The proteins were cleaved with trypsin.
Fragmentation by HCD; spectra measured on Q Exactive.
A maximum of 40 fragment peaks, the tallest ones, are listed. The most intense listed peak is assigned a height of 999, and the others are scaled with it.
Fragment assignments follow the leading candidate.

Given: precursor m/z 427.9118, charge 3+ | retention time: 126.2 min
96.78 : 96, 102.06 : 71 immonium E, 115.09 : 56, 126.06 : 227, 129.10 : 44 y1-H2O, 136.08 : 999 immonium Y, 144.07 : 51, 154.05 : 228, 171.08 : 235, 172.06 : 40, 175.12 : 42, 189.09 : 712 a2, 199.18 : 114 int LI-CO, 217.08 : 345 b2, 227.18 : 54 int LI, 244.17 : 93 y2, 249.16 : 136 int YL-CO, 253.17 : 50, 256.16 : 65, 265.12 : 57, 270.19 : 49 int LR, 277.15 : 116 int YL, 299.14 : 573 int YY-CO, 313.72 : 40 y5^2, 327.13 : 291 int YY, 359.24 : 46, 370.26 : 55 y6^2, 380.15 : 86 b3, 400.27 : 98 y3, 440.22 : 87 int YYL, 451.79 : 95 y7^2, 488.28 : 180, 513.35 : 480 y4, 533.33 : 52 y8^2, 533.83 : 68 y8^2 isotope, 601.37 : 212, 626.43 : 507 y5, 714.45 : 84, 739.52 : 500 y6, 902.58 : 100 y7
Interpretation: SEYYLILRPK
Probability: 99%
Modified residues: none
Monoisotopic mass: 1280.7129 Da
Bonds covered: 7 of 9
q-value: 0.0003
Observed mass: 1280.714 Da
Order taken from the database: S1-E2, P9-K10